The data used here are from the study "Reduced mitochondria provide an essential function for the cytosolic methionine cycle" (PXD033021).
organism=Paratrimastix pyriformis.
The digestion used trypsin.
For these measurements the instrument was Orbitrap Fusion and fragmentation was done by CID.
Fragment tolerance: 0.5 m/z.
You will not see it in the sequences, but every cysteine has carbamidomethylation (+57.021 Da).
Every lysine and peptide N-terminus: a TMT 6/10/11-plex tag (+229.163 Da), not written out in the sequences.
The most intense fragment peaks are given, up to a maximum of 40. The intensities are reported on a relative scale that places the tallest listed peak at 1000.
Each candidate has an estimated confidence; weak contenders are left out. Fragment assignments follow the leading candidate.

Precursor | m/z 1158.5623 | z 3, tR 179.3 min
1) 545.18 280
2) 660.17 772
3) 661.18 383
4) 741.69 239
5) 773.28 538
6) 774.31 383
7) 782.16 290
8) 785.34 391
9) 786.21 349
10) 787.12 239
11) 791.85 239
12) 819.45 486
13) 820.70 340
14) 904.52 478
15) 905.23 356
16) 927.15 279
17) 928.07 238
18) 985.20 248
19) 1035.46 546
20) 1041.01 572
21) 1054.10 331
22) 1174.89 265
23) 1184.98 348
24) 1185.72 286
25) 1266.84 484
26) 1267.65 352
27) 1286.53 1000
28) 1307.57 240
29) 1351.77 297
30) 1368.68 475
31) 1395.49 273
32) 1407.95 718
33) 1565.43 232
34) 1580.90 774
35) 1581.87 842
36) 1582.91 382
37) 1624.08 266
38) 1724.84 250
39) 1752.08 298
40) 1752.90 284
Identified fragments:
  545.18 y4
  660.17 y5
  773.28 y6
  904.52 y7
  1035.46 y8
  1266.84 y10
  785.34 b5
  1368.68 b10
  741.69 b11++
  1580.90 b12
  1041.01 b17++
  1184.98 b19++
  1407.95 b23++
  661.18 y5 M+1
  1267.65 y10 M+1
  1581.87 b12 M+1
Top candidate: EEEPAPEELDLVGLTDLQCAMMLDELQR [probable, 90%]
Modifications: only the fixed ones | Precursor mass error: +1.0 ppm | Matched intensity: 51% | Bonds covered: 12 of 27 | Protein match: G-patch domain-containing protein (PAPYR_344, A0ABQ8UZT8) | Residues: 1018-1045 | Species: Paratrimastix pyriformis | Order taken from the database: E1-A5, P6-D10, G13-L17, E25-R28